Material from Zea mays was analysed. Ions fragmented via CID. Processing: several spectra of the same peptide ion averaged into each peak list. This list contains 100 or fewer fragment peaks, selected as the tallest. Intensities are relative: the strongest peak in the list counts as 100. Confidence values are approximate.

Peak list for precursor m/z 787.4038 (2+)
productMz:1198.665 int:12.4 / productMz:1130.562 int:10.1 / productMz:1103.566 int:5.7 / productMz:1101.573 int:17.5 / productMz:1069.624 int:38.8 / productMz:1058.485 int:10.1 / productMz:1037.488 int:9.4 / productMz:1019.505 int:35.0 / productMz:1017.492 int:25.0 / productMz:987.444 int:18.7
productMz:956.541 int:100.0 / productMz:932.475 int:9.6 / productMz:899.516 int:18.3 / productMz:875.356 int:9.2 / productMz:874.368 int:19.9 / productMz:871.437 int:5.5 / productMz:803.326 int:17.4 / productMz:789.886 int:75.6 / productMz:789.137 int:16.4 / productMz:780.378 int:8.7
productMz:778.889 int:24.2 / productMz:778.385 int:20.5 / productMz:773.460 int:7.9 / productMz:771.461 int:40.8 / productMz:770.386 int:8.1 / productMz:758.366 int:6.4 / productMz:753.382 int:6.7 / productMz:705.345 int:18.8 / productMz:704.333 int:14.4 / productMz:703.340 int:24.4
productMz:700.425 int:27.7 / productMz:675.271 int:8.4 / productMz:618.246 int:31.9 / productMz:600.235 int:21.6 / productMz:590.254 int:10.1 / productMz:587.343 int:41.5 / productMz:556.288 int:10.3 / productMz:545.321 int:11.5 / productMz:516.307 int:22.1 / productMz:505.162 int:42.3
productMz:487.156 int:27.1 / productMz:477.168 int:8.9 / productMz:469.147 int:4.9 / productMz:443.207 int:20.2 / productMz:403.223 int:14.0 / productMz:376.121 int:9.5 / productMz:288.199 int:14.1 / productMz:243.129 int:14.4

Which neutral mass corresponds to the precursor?
1572.793 Da, from (m/z − 1.00728) × 2.

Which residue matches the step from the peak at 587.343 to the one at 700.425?
The interval measures 113.082 and matches leucine or isoleucine (L/I), residue mass 113.084.

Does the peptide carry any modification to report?
Yes. The peptide carries the following: carbamidomethylation on C1.

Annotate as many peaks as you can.
243.129	internal EI
288.199	y2+
376.121	b4+
403.223	y3+
477.168	a5+
487.156	b5-H2O+
505.162	b5+
516.307	y4+
587.343	y5+
590.254	a6+
600.235	b6-H2O+
618.246	b6+
675.271	b7+
700.425	y6+
771.461	y7+
778.385	precursor-H2O++
778.889	precursor-NH3++
803.326	b8+
874.368	b9+
899.516	y8+
956.541	y9+
987.444	b10+
1058.485	b11+
1069.624	y10+
1198.665	y11+

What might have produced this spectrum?
C(+57.02)GGTEIGQAIALDIR
Probability correct: 99%